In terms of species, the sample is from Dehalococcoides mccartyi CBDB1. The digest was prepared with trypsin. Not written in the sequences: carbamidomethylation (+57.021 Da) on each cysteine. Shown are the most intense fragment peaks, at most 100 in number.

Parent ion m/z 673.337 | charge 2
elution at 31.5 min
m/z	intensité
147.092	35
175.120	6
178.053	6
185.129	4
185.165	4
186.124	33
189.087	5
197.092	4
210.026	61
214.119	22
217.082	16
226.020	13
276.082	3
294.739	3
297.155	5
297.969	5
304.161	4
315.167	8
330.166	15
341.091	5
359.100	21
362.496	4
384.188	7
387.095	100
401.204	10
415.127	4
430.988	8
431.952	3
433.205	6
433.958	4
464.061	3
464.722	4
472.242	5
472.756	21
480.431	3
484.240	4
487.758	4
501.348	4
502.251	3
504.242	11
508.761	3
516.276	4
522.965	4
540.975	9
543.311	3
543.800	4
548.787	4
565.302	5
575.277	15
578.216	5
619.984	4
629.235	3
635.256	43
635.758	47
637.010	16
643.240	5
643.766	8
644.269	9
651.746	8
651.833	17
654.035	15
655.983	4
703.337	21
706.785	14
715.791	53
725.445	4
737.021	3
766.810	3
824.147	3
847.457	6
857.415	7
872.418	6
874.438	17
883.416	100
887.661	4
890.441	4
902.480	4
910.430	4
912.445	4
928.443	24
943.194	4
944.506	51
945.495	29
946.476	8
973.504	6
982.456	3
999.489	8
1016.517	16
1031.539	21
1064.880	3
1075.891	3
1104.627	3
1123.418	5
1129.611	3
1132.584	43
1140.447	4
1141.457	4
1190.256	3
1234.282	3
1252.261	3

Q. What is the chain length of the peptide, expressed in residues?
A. It has 12 residues.

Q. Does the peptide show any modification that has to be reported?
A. Yes, the following: carbamylation on K6.

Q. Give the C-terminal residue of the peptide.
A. Arginine, i.e. R.

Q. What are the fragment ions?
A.
175.120 y1+
304.161 y2+
433.205 y3+
504.242 y4+
575.277 y5+
703.337 y6+
874.438 y7+
1016.517 y9+
508.761 y9++
565.302 y10++
217.082 b2+
330.166 b3+
401.204 b4+
472.242 b5+
857.415 y7-NH3+
928.443 y8-NH3+
464.722 y8-NH3++
999.489 y9-NH3+
189.087 a2+

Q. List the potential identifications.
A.
* SEIAAK[Carbamyl]QAAEER: 90%